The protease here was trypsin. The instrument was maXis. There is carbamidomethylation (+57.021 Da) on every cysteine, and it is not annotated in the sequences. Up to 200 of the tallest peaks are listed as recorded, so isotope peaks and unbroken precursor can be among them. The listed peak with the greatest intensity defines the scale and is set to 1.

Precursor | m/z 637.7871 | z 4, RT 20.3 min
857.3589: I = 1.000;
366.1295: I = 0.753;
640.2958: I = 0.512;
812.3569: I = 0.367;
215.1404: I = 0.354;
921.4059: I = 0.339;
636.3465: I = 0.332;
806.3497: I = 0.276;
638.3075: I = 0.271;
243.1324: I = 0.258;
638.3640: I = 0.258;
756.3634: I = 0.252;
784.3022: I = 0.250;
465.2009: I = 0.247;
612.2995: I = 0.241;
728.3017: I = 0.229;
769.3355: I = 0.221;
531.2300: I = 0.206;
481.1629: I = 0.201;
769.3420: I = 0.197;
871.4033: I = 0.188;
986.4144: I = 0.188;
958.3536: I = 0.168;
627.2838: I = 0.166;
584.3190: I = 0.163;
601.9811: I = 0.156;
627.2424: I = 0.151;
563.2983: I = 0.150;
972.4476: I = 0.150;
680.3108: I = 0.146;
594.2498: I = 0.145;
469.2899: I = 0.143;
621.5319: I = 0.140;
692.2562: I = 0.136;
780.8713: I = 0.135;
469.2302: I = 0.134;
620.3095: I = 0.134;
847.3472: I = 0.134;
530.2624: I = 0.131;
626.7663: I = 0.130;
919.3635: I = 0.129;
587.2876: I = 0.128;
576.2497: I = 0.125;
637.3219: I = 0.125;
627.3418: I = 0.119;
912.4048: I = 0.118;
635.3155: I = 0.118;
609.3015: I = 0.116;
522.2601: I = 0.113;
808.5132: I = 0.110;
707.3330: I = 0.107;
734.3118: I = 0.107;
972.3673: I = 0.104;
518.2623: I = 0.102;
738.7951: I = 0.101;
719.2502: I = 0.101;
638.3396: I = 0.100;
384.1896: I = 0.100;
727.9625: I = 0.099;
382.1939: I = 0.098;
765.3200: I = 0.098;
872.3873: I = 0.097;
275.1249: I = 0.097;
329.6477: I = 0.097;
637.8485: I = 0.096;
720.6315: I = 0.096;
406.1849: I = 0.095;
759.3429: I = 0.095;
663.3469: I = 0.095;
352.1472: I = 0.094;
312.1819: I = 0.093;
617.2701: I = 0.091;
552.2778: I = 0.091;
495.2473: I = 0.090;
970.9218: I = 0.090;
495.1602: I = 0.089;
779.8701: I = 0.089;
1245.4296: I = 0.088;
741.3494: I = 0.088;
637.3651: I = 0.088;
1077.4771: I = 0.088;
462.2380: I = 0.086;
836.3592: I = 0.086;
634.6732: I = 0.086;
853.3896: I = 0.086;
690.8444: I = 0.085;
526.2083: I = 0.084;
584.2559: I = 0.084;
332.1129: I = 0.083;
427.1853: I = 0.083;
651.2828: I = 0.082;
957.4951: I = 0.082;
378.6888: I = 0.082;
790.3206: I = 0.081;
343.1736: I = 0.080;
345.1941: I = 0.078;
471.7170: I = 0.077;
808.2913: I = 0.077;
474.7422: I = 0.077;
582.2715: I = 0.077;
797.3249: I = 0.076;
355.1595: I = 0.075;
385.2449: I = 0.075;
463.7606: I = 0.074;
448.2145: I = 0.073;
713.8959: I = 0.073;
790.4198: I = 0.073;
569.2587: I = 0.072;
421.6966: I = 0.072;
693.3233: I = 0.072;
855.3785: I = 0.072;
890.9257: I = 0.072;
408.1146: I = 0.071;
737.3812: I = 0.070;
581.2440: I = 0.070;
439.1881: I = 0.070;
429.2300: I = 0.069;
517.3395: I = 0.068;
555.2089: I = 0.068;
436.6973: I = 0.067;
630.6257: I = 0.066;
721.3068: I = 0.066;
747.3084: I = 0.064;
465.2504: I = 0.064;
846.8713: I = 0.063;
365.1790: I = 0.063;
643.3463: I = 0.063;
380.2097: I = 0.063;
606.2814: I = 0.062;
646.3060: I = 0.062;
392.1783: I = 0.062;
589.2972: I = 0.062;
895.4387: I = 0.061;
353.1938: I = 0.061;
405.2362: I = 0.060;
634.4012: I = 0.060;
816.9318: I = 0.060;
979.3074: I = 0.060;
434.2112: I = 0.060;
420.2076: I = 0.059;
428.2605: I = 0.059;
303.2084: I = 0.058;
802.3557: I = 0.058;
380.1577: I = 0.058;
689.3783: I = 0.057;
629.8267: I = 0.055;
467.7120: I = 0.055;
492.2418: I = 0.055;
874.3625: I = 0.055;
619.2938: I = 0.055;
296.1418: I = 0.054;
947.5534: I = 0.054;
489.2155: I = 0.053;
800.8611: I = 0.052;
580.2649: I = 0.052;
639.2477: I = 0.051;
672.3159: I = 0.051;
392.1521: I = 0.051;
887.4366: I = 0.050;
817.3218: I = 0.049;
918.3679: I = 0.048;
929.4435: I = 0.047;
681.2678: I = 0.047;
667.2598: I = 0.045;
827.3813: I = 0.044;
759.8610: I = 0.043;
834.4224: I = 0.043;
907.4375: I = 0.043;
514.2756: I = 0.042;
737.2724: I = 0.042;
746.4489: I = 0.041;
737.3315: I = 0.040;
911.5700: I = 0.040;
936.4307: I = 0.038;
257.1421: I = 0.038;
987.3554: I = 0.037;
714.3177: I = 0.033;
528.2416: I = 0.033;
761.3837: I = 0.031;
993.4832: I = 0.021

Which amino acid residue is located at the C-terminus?
Lysine, symbol K.

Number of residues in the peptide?
23 residues in total.

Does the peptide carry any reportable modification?
Modifications to report: none.

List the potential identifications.
IESDYVKPSYGGHEDDGDDGHKK
Confidence in the match: almost certain, 99%
Next best: none

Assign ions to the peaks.
469.2899 = y4, 584.3190 = y5 +D, 756.3634 = y7 +GD, 378.6888 = y7 2+, 871.4033 = y8 +D, 986.4144 = y9 +D, 626.7663 = y11 2+ +HE, 765.3200 = y14 2+ +YGG, 857.3589 = y16 2+ +PS, 921.4059 = y17 2+ +K, 970.9218 = y18 2+ +V, 769.3355 = y21 3+ +SDY, 812.3569 = y22 3+ +E, 243.1324 = b2 +IE, 707.3330 = b6, 620.3095 = b11 2+, 617.2701 = b17 3+, 853.3896 = y8-H2O, 912.4048 = y17-H2O 2+, 427.1853 = b4-H2O, 640.2958 = b12-NH3 2+, 215.1404 = a2, 332.1129 = int(ESD), 366.1295 = int(SDY), 465.2009 = int(SDYV)

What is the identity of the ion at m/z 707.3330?
The peak at m/z 707.3330 belongs to b6, i.e. the first 6 residues (IESDYV), charge 1+.

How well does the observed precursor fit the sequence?
The theoretical value, m/z 637.7860, yields a relative error of +1.7 ppm.

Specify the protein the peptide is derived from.
Uncharacterized protein (AXX17_At3g31880, A0A178VBF3), residues 126 to 148 (other genes whose proteins hold it: 4).